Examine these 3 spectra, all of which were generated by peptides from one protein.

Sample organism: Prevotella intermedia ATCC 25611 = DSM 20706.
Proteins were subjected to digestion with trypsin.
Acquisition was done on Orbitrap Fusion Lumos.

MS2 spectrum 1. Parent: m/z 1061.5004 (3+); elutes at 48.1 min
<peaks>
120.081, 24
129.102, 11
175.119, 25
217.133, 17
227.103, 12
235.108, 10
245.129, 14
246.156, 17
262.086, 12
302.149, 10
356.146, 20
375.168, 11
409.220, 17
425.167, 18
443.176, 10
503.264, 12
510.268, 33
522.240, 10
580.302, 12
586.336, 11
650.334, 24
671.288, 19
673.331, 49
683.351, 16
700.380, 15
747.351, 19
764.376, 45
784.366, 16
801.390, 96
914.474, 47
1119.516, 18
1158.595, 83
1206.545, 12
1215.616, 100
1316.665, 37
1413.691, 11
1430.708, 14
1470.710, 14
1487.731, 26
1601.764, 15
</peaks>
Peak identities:
y(1)	175.119
y(2)	246.156
y(3)	409.220
y(4)	510.268
y(5)	673.331
y(6)	801.390
y(7)	914.474
y(9)	1158.595
y(10)	1215.616
y(11)	1316.665
y(12)	1430.708
y(13)	1487.731
y(14)	1601.764
b(4)	503.264
b(5)	650.334
b(6)	764.376
b(9)	1119.516
b(10)	1206.545
y(6)-NH3	784.366
y(12)-NH3	1413.691
y(13)-NH3	1470.710
b(5)-CH4SO	586.336
b(6)-CH4SO	700.380
b(6)-NH3	747.351
int(PF-CO)	217.133
int(PE)	227.103
int(YA)	235.108
int(PF)	245.129
int(NM(+15.99))	262.086
int(GPF)	302.149
int(PEE)	356.146
int(NM(+15.99)L)	375.168
int(PEES)	443.176
int(NM(+15.99)LF)	522.240
int(PEESID)	671.288
immonium F	120.081
Top candidate: KNM(+15.99)LFNPEESIDFNGNTGPFIQYTYAR 99%

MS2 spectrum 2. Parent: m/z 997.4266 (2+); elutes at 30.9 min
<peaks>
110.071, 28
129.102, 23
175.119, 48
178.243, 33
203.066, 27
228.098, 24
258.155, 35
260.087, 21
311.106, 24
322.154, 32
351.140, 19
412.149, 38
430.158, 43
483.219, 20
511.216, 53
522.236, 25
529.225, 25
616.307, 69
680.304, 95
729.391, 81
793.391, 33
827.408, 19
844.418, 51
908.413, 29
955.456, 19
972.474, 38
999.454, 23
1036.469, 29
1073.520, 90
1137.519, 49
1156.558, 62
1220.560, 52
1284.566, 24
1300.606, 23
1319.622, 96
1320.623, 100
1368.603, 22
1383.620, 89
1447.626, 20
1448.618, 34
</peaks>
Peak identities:
y(1)	175.119
y(2)	322.154
y(4)	522.236
y(6)	680.304
y(7)	793.391
y(8)	908.413
y(9)	1036.469
y(10)	1137.519
y(11)	1284.566
y(12)	1447.626
b(2)	203.066
b(3)	260.087
y(2)-CH4SO	258.155
y(6)-CH4SO	616.307
y(7)-CH4SO	729.391
y(8)-CH4SO	844.418
y(9)-CH4SO	972.474
y(10)-CH4SO	1073.520
y(11)-CH4SO	1220.560
y(12)-CH4SO	1383.620
b(5)-H2O	430.158
b(6)-H2O	529.225
y(12) M+1	1448.618
Top candidate: SDGTSVYM(+15.99)TQDIGTAEM(+15.99)R 99%

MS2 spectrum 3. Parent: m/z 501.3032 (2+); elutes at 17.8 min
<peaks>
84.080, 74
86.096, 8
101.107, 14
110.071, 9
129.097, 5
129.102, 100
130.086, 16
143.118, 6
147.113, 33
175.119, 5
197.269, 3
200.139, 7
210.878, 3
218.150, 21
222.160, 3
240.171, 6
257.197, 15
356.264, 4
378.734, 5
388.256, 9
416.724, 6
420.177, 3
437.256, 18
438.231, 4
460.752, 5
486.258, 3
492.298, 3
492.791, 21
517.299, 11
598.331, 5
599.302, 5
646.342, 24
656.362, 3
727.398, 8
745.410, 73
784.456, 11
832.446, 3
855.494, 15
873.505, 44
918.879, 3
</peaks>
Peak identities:
y(1)	147.113
y(2)	218.150
y(4)	388.256
y(5)	517.299
y(6)	646.342
y(7)	745.410
y(8)	873.505
y(8)++	437.256
b(2)	257.197
b(3)	356.264
b(7)	784.456
b(8)	855.494
y(1)-H2O	129.102
y(1)-NH3	130.086
y(2)-H2O	200.139
y(7)-H2O	727.398
b(2)-NH3	240.171
a(1)	101.107
p-H2O++	492.298
p-NH3++	492.791
int(KVEE)	486.258
immonium K-NH3	84.080
immonium L/I	86.096
Top candidate: KKVEEGLAK 99%

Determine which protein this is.
Arginine--tRNA ligase (argS, A0A2G8I9R8).

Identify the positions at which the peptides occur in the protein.
KKVEEGLAK (371-379), SDGTSVYMTQDIGTAEMR (407-424), KNMLFNPEESIDFNGNTGPFIQYTYAR (541-567).

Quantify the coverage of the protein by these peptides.
The sequence coverage is 54 of 680 residues, equal to 8%.